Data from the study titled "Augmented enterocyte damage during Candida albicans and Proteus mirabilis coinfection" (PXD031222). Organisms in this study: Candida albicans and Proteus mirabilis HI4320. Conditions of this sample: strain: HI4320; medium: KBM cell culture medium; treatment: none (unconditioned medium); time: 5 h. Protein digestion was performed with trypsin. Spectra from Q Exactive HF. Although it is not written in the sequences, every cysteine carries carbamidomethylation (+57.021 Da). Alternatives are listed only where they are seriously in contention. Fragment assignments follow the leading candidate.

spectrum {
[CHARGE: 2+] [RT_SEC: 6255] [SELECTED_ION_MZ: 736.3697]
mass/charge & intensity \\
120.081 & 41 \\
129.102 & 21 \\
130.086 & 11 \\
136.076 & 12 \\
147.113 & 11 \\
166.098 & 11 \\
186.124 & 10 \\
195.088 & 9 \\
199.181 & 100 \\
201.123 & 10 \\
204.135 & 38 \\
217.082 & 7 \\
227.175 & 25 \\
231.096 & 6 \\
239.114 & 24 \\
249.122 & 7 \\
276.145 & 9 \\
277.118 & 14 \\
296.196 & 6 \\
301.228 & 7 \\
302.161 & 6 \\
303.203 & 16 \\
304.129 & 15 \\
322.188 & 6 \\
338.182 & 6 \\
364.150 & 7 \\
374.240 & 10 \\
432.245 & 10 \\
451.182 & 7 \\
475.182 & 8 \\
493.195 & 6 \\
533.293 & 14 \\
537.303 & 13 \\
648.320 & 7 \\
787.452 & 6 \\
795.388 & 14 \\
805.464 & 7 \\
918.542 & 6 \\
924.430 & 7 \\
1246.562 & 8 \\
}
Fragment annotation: 120.081 -> imm(F), 129.102 -> y1-H2O, 130.086 -> y1-NH3, 147.113 -> y1, 186.124 -> y2-H2O, 199.181 -> a2, 201.123 -> internal IS, 204.135 -> y2, 217.082 -> internal DT, 227.175 -> b2, 231.096 -> internal TE, 249.122 -> internal FE-CO, 277.118 -> internal FE, 296.196 -> b3-H2O, 303.203 -> y3, 364.150 -> internal SFE, 432.245 -> y4, 451.182 -> internal SSFE, 493.195 -> internal EFDT, 533.293 -> y5, 648.320 -> y6, 795.388 -> y7, 924.430 -> y8
Leading candidate: LISSFEFDTEVGK [0.99]
Mods: none | Formula: C67H102N14O23 | Calculated monoisotopic mass: 1470.7242 Da | From protein: Tellurite resistance protein (terB, B4EW74) | Order not fixed by the main ion series: S3-F5